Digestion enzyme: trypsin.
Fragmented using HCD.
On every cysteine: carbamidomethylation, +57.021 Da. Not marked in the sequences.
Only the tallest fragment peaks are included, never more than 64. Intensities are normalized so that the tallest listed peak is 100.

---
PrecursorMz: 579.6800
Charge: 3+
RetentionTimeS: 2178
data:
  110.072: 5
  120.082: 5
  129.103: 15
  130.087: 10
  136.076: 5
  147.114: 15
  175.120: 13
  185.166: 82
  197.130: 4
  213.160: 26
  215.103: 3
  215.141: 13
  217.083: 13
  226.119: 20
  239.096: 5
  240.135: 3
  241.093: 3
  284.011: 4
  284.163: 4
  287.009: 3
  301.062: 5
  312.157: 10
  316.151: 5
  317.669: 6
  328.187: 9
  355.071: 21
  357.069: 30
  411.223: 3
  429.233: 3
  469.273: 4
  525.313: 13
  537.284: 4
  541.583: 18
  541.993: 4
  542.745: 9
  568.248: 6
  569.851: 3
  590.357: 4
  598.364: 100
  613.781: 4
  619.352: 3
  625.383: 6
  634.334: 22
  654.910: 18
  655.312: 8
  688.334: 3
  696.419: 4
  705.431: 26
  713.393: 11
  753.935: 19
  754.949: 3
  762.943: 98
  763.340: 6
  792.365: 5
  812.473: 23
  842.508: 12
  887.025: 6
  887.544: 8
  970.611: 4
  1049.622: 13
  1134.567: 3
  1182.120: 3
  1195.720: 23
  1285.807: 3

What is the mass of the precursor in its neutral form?
With 1.00728 as the proton mass, (m/z − 1.00728) × 3 = 1736.018 Da.

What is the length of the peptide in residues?
The peptide has 15 residues.

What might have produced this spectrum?
LVDTLPQKPRESIIK, good

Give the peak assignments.
y10^2+: 598.364
y13^2+: 762.943
a2: 185.166
b2: 213.160
y12^2+: 705.431
y14^2+: 812.473
y10: 1195.720
int. PQ: 226.119
y13-H2O^2+: 753.935
y11^2+: 654.910
y1-H2O: 129.103
y1: 147.114
int. DT: 217.083
int. TL: 215.141
y7: 842.508
y1-NH3: 130.087
b3: 328.187
int. VDT: 316.151
y12-H2O^2+: 696.419
y8: 970.611
int. TL-H2O: 197.130
int. VD: 215.103
b4-H2O: 411.223
b4: 429.233

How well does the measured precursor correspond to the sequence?
Calculated m/z: 579.6805; error: -0.8 ppm.

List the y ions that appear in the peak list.
y1, y7, y8, y10, y11, y12, y13 and y14.

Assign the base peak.
What appears at m/z 598.364 is y10^2+, namely the last 10 residues (PQKPRESIIK), charge 2+.